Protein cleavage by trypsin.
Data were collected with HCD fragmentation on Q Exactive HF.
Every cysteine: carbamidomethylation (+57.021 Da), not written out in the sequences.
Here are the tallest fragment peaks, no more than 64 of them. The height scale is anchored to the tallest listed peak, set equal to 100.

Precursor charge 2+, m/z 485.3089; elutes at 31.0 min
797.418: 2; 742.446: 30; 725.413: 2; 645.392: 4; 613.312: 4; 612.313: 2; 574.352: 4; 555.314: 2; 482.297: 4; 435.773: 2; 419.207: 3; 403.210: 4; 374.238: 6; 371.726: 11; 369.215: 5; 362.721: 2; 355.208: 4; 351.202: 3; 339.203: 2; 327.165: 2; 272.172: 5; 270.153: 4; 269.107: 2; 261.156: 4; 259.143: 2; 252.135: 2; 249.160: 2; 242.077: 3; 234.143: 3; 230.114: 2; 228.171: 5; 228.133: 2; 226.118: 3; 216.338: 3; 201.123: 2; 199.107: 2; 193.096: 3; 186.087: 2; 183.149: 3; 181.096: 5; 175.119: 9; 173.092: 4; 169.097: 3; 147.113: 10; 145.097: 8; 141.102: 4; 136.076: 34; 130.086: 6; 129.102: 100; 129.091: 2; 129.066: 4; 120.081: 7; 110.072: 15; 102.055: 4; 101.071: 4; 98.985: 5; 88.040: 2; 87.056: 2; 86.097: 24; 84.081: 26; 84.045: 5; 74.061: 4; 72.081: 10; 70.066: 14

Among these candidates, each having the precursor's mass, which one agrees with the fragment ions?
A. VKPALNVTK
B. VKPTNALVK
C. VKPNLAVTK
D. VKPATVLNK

D fits best.

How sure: 99%
Ions assigned: {"y1-H2O": 129.102, "y7": 742.446, "immonium K-NH3": 84.081, "immonium L/I": 86.097, "immonium P": 70.066, "y7 2+": 371.726, "immonium V": 72.081, "y1": 147.113, "y1-NH3": 130.086, "y3": 374.238, "b2": 228.171, "internal PATV": 369.215, "internal PATVL": 482.297, "immonium T": 74.061, "y5": 574.352, "y2": 261.156, "y6": 645.392, "b5 2+": 249.160, "y7-H2O 2+": 362.721, "y7-NH3": 725.413, "y8 2+": 435.773, "immonium N": 87.056}